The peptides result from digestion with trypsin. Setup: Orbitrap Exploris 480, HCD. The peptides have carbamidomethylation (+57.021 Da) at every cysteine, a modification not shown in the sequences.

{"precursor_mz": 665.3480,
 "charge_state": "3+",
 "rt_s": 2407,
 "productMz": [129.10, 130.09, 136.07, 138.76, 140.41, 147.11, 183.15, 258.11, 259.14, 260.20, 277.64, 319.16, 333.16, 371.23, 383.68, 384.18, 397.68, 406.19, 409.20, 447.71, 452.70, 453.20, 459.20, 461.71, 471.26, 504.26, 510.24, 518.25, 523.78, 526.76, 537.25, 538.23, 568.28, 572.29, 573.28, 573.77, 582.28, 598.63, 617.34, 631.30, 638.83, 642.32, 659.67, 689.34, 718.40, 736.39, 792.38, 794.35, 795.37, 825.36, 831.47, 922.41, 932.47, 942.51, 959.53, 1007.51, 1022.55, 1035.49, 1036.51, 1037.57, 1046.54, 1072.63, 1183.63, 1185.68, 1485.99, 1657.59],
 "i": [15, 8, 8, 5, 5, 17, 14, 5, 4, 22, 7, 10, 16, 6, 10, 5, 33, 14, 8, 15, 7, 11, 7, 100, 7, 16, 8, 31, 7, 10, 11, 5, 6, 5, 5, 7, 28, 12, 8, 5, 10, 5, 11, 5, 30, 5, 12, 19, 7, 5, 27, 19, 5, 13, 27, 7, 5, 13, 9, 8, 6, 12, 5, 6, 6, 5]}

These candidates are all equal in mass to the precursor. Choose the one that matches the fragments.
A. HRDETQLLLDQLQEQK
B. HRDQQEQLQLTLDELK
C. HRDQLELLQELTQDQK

Option B: HRDQQEQLQLTLDELK. Number of matched b and y ions: 4 for A, 20 for B and 4 for C.

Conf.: 0.99
Marked peaks:
- 461.71: b7 2+
- 397.68: b6 2+
- 518.25: b8 2+
- 718.40: y6
- 582.28: b9 2+
- 831.47: y7
- 959.53: y8
- 260.20: y2
- 794.35: b6
- 922.41: b7
- 147.11: y1
- 504.26: y4
- 333.16: b5 2+
- 129.10: y1-H2O
- 942.51: y8-NH3
- 1035.49: b8
- 1072.63: y9
- 659.67: parent-NH3 3+
- 537.25: b4
- 453.20: b7-NH3 2+
- 638.83: b10 2+
- 130.09: y1-NH3
- 617.34: y5
- 409.20: b3
- 459.20: int(TLDE)
- 452.70: b7-H2O 2+
- 573.77: b9-NH3 2+
- 471.26: y8-H2O 2+
- 371.23: y3-H2O
- 689.34: b11 2+
- 258.11: int(QE)
- 573.28: b9-H2O 2+
- 1183.63: y10-NH3